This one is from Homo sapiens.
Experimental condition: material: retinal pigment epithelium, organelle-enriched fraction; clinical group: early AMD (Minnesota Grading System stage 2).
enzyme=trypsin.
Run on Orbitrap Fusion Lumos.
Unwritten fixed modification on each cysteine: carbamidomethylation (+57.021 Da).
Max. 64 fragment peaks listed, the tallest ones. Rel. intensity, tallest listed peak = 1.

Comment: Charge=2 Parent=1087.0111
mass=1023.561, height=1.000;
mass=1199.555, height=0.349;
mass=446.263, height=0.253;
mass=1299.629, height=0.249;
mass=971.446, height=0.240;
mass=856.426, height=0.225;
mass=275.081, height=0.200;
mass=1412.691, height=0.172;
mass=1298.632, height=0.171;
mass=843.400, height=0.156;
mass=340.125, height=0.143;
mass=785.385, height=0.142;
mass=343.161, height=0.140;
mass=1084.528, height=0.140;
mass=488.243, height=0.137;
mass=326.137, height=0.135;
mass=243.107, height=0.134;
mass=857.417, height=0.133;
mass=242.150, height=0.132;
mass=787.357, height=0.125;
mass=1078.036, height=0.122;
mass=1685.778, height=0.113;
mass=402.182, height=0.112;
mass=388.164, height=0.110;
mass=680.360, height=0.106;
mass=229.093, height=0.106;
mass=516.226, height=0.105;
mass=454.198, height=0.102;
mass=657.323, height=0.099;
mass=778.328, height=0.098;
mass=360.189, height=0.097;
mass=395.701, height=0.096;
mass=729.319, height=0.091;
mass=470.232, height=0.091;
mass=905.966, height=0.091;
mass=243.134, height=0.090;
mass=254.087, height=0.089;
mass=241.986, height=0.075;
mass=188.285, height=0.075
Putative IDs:
1. LEGGKGDQADLDVNCLQNNL - 99%
PTMs: only the fixed ones
Molecular formula: C88H145N27O35S
Monoisotopic mass: 2172.0117 Da
Error: -1.9 ppm
Matched intensity: 47%
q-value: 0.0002
Organism: Homo sapiens
Cleavage: one end was not made by the enzyme
Residues whose order the peaks leave open: L1-E2, G3-D7, C15-L16, N18-L20
Matched peaks:
mass=1023.561, height=1.000 unknown;
mass=1199.555, height=0.349 b12;
mass=446.263, height=0.253 unknown;
mass=1299.629, height=0.249 b13 isotope;
mass=971.446, height=0.240 b10;
mass=856.426, height=0.225 b9;
mass=275.081, height=0.200 unknown;
mass=1412.691, height=0.172 b14;
mass=1298.632, height=0.171 b13;
mass=843.400, height=0.156 b16 2+;
mass=340.125, height=0.143 unknown;
mass=785.385, height=0.142 b8;
mass=343.161, height=0.140 y3-NH3;
mass=1084.528, height=0.140 b11;
mass=488.243, height=0.137 y4;
mass=326.137, height=0.135 unknown;
mass=243.107, height=0.134 unknown;
mass=857.417, height=0.133 unknown;
mass=242.150, height=0.132 unknown;
mass=787.357, height=0.125 unknown;
mass=1078.036, height=0.122 unknown;
mass=1685.778, height=0.113 b16;
mass=402.182, height=0.112 int. CLQ;
mass=388.164, height=0.110 int. NCL;
mass=680.360, height=0.106 unknown;
mass=229.093, height=0.106 unknown;
mass=516.226, height=0.105 int. NCLQ;
mass=454.198, height=0.102 unknown;
mass=657.323, height=0.099 b7;
mass=778.328, height=0.098 b15-NH3 2+;
mass=360.189, height=0.097 y3;
mass=395.701, height=0.096 unknown;
mass=729.319, height=0.091 unknown;
mass=470.232, height=0.091 unknown;
mass=905.966, height=0.091 unknown;
mass=243.134, height=0.090 b2;
mass=254.087, height=0.089 unknown;
mass=241.986, height=0.075 unknown;
mass=188.285, height=0.075 unknown